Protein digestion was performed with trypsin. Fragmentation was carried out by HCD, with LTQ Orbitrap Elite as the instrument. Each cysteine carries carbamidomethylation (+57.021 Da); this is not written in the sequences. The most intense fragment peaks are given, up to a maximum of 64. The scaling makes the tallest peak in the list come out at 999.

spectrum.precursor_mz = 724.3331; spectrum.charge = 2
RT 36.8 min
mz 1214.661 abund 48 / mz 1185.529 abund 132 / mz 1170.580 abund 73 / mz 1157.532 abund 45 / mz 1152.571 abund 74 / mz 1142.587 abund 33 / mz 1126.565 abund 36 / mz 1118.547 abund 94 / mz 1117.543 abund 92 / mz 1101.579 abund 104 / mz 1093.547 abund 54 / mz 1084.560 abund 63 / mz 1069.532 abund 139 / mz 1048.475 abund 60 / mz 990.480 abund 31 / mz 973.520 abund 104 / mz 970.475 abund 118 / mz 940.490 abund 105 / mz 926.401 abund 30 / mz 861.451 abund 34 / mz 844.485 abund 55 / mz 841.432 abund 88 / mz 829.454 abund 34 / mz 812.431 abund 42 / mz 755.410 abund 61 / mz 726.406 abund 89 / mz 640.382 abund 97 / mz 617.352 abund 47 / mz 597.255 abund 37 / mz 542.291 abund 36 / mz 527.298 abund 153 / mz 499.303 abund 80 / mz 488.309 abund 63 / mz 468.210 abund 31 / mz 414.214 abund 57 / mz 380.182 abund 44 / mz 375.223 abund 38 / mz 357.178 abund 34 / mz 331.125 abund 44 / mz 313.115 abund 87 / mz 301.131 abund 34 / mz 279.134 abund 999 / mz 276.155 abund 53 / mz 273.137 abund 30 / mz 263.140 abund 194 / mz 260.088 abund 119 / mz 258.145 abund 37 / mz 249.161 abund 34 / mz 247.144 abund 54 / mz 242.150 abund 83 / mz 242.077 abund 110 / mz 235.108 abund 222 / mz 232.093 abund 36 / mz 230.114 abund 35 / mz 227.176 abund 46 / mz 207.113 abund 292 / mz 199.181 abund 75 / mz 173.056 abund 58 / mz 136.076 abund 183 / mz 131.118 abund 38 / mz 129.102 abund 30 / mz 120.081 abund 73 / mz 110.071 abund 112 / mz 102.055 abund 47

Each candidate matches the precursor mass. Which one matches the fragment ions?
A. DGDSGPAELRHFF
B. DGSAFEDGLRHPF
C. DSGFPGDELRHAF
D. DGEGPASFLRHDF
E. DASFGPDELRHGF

Final answer: B, DGSAFEDGLRHPF.

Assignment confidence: 0.99
Peak assignments: 102.06: E immonium, 110.07: H immonium, 120.08: F immonium, 173.06: b2, 232.09: a3, 242.08: b3-H2O, 260.09: b3, 263.14: y2, 313.12: b4-H2O, 331.13: b4, 726.41: y6, 841.43: y7, 970.48: y8, 1048.48: b10, 1117.54: y9, 1118.55: y9 M+1, 1157.53: a11, 1170.58: y10-H2O, 1185.53: b11